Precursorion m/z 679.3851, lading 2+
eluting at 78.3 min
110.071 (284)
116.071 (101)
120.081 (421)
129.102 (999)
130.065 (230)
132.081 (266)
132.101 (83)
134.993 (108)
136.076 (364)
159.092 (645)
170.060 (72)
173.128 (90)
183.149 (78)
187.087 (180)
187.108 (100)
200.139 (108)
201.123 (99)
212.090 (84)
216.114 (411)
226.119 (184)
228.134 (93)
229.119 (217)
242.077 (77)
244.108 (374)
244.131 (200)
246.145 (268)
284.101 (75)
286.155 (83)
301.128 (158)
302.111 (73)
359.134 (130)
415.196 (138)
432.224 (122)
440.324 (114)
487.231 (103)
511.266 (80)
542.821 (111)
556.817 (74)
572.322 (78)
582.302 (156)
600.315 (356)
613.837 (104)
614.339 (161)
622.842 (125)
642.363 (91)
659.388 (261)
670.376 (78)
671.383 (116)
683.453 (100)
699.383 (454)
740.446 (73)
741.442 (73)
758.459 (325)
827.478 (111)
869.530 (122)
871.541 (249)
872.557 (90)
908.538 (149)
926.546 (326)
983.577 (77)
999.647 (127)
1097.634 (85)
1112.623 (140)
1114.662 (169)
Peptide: GWDKLVKVWNL
Estimated probability: 99%
Modifications: none
Molecular formula: C66H100N16O15
Theoretical neutral mass: 1356.7554 Da
Intensity explained: 55%
Backbone bonds with an ion: 9 of 10
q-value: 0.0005
Protein: Small ribosomal subunit protein RACK1 (RACK1, P63244)
Position in protein: 169-179
Species: Homo sapiens
Precursor neutral mass: 1356.756 Da
Matched peaks:
imm. W 159.092
b6 699.383
a2 216.114
b2 244.108
b5 600.315
b8 926.546
y6 758.459
y2 246.145
y5 659.388
y7 871.541
y2-NH3 229.119
int DK 244.131
y9 1114.662
int WN 301.128
b5-H2O 582.302
b8-H2O 908.538
b9 1112.623
y3-NH3 415.196
b3 359.134
y3 432.224
int LVKV 440.324
b7 827.478
b10++ 613.837
b4 487.231
y2-H2O 228.134
y5-NH3 642.363
y9-NH3 1097.634
int VW 286.155
y1 132.101
a5 572.322
precursor-H2O++ 670.376
b9++ 556.817

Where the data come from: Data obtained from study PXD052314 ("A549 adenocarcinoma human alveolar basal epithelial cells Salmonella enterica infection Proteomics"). The study's record names Escherichia coli and Homo sapiens. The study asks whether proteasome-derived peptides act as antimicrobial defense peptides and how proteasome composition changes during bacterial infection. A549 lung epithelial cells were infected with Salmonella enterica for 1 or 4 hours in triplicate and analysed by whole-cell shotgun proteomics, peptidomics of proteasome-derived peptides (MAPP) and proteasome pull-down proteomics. Sample conditions: strain: A549; material: cells. Keep in mind that nobody digested this sample with a protease before measuring it. Fragmentation was carried out by HCD, with Orbitrap Exploris 480 as the instrument.